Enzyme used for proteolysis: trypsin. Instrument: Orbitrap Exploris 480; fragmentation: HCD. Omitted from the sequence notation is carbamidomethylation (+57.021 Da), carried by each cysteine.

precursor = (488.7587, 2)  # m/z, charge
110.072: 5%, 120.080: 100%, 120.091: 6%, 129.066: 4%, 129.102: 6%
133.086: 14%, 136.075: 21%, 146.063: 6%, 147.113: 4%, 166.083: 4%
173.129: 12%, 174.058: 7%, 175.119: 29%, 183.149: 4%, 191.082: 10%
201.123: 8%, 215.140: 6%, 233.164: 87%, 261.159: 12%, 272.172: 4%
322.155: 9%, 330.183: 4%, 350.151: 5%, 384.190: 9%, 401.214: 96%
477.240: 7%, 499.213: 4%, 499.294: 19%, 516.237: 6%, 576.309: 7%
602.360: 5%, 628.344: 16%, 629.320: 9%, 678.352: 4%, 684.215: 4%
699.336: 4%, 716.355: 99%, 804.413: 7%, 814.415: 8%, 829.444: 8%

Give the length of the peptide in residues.
8 residues.

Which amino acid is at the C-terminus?
Arginine, i.e. R.

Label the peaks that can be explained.
175.119 is y1 +R, 401.214 is y3 +PE, 516.237 is y4 +D, 629.320 is y5 +I, 716.355 is y6 +S, 829.444 is y7 +I, 261.159 is b2 +FI, 576.309 is b5 +SID, 384.190 is y3-NH3, 499.213 is y4-NH3, 699.336 is y6-NH3, 330.183 is b3-H2O, 233.164 is a2, 173.129 is internal-IS-CO, 201.123 is internal-IS, 120.080 is immonium F

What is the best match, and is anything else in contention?
FISIDPER, probability 0.99

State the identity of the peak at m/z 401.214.
The peak at m/z 401.214 is y3: the last 3 residues (PER), charge 1+.